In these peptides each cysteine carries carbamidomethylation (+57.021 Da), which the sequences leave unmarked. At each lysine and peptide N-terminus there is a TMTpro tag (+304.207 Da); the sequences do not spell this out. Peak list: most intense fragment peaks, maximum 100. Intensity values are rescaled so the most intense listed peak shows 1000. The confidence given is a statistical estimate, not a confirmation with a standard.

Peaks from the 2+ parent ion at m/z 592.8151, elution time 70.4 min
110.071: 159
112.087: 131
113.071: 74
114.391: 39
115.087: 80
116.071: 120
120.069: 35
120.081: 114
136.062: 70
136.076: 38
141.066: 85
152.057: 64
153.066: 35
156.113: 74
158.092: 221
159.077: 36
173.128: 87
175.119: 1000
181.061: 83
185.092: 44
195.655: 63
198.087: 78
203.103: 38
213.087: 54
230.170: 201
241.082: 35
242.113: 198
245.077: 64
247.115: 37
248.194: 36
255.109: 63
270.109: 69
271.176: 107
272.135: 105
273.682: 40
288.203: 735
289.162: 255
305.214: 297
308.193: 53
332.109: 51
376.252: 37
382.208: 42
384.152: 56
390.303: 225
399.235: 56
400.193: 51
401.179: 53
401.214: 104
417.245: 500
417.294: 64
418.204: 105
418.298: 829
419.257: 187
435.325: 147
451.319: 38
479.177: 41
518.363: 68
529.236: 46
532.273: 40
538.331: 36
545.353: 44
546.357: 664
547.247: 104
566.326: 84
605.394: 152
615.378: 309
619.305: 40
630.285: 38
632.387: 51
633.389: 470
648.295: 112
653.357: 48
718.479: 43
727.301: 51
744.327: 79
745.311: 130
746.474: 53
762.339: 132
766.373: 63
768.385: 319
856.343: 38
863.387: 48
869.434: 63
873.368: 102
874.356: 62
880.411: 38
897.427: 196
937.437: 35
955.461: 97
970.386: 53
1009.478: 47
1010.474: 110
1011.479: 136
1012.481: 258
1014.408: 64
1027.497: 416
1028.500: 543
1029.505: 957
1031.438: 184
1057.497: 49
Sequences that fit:
1) NFSDEIR (99%)
Modifications: only the fixed ones; Monoisotopic mass: 1183.6158 Da; Error: -0.1 ppm; Share of listed intensity explained: 30%; Organism: Homo sapiens
Peak assignments: y1 (175.119), y2 (288.203), y3 (417.245), b4 (768.385), intact tag (305.214), y1-NH3 (158.092), b5 (897.427), b1 (419.257), imm R-NH3 (112.087), imm F (120.081), y2-NH3 (271.176), b2 (566.326), y6 (766.373), a5 (869.434), y3-H2O (399.235), int SDE (332.109), b3 (653.357), int FSDE (479.177), y5 (619.305), y4 (532.273), a2 (538.331)

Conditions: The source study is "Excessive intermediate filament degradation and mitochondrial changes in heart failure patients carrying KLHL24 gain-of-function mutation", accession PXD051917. Origin (species): Homo sapiens. Proteins were cut into peptides with trypsin. Instrument = Orbitrap Exploris 480; fragmentation = HCD.